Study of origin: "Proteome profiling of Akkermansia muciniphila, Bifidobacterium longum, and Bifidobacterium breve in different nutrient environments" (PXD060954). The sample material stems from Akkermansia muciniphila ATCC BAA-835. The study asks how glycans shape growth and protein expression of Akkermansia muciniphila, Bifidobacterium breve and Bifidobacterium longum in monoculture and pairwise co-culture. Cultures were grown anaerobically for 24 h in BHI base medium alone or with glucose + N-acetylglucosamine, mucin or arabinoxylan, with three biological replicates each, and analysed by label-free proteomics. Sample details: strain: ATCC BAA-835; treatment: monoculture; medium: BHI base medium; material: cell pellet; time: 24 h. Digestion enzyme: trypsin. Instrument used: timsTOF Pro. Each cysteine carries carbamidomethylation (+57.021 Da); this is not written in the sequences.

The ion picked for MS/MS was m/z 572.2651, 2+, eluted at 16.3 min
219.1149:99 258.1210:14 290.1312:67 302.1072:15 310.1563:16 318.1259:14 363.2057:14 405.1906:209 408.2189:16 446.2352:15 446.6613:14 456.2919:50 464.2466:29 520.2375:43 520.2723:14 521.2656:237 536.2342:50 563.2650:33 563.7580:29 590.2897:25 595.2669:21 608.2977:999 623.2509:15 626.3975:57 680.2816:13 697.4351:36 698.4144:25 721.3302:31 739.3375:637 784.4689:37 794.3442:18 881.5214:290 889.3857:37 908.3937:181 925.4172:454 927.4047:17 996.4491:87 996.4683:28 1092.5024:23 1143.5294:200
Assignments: 608.2977 is y(6), 739.3375 is y(7), 925.4172 is y(8), 521.2656 is y(5), 405.1906 is b(3), 908.3937 is y(8)-NH3, 219.1149 is b(2), 996.4491 is y(9), 290.1312 is internal TTS, 536.2342 is b(4), 563.2650 is precursor-H2O++, 721.3302 is y(7)-H2O, 563.7580 is precursor-NH3++, 464.2466 is y(4), 590.2897 is y(6)-H2O, 446.2352 is y(4)-H2O, 258.1210 is internal AW, 318.1259 is internal WM, 363.2057 is y(3), 680.2816 is b(6)
Best match: FAWMSGTTSR (very strong)
Precursor mass error: -1.9 ppm
Explained intensity: 77%
Measured neutral mass: 1142.516 Da
Stretches of unproven order: T8-R10